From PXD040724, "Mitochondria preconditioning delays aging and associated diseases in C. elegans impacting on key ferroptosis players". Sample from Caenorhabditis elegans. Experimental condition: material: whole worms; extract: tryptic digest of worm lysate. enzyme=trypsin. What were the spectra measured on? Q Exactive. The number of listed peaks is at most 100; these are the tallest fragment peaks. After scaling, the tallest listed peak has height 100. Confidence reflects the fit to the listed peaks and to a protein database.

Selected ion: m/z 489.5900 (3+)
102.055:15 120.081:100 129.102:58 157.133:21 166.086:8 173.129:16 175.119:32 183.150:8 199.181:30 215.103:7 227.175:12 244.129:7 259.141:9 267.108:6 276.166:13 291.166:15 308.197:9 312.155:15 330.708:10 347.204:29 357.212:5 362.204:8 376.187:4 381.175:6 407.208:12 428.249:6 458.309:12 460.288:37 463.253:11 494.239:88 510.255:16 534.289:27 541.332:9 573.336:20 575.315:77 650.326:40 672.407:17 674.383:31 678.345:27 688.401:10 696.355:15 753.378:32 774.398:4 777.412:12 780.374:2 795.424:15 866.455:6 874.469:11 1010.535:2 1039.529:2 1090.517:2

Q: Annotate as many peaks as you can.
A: y1 +R 175.119, y2 +T 276.166, y3 +M 407.208, y4 +S 494.239, y6 +GV 650.326, y9 +LFE 1039.529, b4 428.249, b5 +L 541.332, b6 +F 688.401, b8 +EG 874.469, y2-NH3 259.141, a2 157.133, internal GVS 244.129, internal LKD 357.212, internal DLF 376.187, immonium E 102.055, immonium F 120.081

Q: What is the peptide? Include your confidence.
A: ALKDLFEGVSMTR
Confidence in the match: highly likely, 90%
Further peaks fit a co-eluting peptide: VPTPDVSVVDLTAR (3+), giving y3 347.204, y4 460.288, b5 510.255, y5 575.315, y6 674.383, b7 696.355, b8 795.424